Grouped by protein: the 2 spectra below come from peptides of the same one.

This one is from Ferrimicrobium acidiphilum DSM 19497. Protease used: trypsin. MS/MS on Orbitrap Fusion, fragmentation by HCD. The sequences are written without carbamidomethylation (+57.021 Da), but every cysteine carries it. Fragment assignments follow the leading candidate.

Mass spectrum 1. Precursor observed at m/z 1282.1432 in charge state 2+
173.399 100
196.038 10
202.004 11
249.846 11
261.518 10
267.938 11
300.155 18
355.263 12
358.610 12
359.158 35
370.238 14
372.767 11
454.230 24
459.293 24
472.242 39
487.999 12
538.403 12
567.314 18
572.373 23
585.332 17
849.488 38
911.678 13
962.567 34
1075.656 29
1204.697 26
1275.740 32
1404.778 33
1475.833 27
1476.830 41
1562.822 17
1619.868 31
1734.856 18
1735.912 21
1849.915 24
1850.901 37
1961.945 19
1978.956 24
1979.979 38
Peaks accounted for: GQ(deam)I internal 300.16, b4 359.16, b5-H2O 454.23, y4 459.29, b5 472.24, b6-H2O 567.31, y5 572.37, b6 585.33, y7 849.49, y8 962.57, y9 1075.66, y10 1204.70, y11 1275.74, y12 1404.78, y13 1475.83, y13 iso1 1476.83, y14 1562.82, y15 1619.87, y17 1849.92, y18-NH3 1961.95, y18 1978.96
Putative IDs:
1. TAGQ(deam)IIEDDGSAEAEIINYLAQIK (0.95)

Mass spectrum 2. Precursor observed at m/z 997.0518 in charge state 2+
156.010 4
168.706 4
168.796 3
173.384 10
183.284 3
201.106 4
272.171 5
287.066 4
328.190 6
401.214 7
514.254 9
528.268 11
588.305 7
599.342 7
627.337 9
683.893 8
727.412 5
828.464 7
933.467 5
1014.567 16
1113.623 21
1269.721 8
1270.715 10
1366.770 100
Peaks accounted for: y2 272.17, b3 328.19, y3 401.21, b5 514.25, y5 599.34, b6 627.34, y14^2 683.89, y7 727.41, y8 828.46, y10 1014.57, y11 1113.62, y13 1269.72, y13 iso1 1270.72, y14 1366.77
Putative IDs:
1. VVEADLPGVVSVTAGVVEPR (0.99)

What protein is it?
Electron transfer flavoprotein subunit beta (etfB2, A0A0D8FTU7).

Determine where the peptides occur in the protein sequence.
VVEADLPGVVSVTAGVVEPR (166-185), TAGQIIEDDGSAEAEIINYLAQIK (228-251).

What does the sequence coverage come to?
Coverage: 44 of 253 residues, 17%.